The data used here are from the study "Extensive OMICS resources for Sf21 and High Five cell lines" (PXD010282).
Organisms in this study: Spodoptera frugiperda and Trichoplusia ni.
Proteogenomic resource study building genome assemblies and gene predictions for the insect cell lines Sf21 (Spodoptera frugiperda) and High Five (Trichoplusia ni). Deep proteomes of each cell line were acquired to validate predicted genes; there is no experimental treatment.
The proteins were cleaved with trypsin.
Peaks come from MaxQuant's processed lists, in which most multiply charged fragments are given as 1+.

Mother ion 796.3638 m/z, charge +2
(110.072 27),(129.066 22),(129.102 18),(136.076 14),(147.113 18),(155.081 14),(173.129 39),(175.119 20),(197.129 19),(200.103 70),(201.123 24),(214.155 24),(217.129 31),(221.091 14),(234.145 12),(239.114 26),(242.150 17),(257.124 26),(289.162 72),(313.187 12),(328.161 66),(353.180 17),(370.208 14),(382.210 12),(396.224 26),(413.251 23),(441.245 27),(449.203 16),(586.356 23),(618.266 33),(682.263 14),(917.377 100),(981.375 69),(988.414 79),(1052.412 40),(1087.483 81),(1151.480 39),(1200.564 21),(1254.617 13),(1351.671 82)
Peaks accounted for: 175.119 = y1 | 289.162 = y2 | 682.263 = y5 | 981.375 = y8 | 1052.412 = y9 | 1151.480 = y10 | 129.066 = b2 | 200.103 = b3 | 328.161 = b4 | 441.245 = b5 | 618.266 = y5-CH4SO | 917.377 = y8-CH4SO | 988.414 = y9-CH4SO | 1087.483 = y10-CH4SO | 1200.564 = y11-CH4SO | 413.251 = a5 | 257.124 = internal GAQ | 313.187 = internal AQI | 370.208 = internal GAQI
Possible peptides:
- AGAQIVAPSDMM[Oxidation]DNR - low, 50%
- AGAQIVAPSDM[Oxidation]MDNR - low, 50%